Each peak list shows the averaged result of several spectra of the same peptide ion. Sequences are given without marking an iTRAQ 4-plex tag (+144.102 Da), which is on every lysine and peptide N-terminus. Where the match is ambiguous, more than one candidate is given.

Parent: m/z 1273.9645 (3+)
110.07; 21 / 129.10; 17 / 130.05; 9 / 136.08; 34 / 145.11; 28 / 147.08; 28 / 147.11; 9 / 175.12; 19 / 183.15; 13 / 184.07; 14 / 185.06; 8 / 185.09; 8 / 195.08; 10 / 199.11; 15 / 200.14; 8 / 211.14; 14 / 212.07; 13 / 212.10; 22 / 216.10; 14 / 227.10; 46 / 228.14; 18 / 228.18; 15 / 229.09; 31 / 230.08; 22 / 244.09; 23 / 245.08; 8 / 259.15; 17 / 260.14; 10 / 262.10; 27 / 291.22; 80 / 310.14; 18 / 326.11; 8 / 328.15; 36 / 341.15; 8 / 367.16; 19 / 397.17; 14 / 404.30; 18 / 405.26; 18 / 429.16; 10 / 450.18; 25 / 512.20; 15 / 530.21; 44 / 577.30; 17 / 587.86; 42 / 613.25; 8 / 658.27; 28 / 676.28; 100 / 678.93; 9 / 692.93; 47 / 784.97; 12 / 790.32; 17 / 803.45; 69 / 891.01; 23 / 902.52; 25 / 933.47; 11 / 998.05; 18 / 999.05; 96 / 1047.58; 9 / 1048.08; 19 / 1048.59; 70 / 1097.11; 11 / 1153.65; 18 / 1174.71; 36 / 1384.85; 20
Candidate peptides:
1. KSPSDVKPLPSPDTDVPLSS[Phospho]VEIENPETSDQ - 50%
2. KSPSDVKPLPSPDTDVPLS[Phospho]SVEIENPETSDQ - 45%
Labelled peaks (top candidate): 130.05 (y1-NH3) | 145.11 (tag ion) | 147.08 (y1) | 183.15 (int PL-CO) | 185.09 (int SP) | 199.11 (int PE-CO) | 211.14 (int PL) | 212.10 (int NP) | 227.10 (int PE) | 244.09 (y2-H2O) | 245.08 (y2-NH3) | 262.10 (y2) | 310.14 (int PET-H2O) | 328.15 (int PET) | 341.15 (int ENP) | 397.17 (int PSPD) | 429.16 (int PDTD) | 450.18 (y4) | 530.21 (int PETSD) | 587.86 (b7^2) | 613.25 (int PSPDTD) | 658.27 (y6-H2O) | 676.28 (y6) | 692.93 (b9^2) | 784.97 (b11^2) | 790.32 (y7) | 803.45 (b5) | 891.01 (b13^2) | 902.52 (b6) | 999.05 (b15^2) | 1048.59 (b16^2) | 1097.11 (b17^2) | 1153.65 (b18^2) | 1174.71 (b7) | 1384.85 (b9)

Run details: Source species: Plasmodium falciparum. Tandem mass spectra were obtained by HCD.